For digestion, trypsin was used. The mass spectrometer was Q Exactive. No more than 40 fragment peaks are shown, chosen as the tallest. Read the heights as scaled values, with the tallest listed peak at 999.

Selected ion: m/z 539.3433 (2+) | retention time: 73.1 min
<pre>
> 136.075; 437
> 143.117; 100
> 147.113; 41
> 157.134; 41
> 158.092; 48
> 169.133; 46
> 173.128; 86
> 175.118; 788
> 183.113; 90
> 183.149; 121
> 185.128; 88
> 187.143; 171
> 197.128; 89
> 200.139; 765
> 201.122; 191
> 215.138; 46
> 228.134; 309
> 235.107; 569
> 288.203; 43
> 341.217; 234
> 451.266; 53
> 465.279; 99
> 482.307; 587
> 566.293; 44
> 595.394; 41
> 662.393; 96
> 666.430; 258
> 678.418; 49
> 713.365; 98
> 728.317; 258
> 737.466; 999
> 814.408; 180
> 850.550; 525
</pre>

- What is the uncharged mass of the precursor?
  The value is 1076.672 Da, the product of (m/z − 1.00728) and 2.

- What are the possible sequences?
  NLIAAIPPLR 0.99

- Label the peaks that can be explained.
  157.134 [internal IA-CO] | 158.092 [y1-NH3] | 175.118 [y1] | 185.128 [internal IA] | 200.139 [a2] | 228.134 [b2] | 288.203 [y2] | 341.217 [b3] | 465.279 [b5-H2O] | 482.307 [y4] | 595.394 [y5] | 666.430 [y6] | 737.466 [y7] | 850.550 [y8]

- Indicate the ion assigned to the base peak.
  The annotation at m/z 737.466 is y7, which stands for the last 7 residues (AAIPPLR), charge 1+.

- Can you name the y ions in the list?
  y1, y2, y4, y5, y6, y7 and y8.

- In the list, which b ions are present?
  b2 and b3.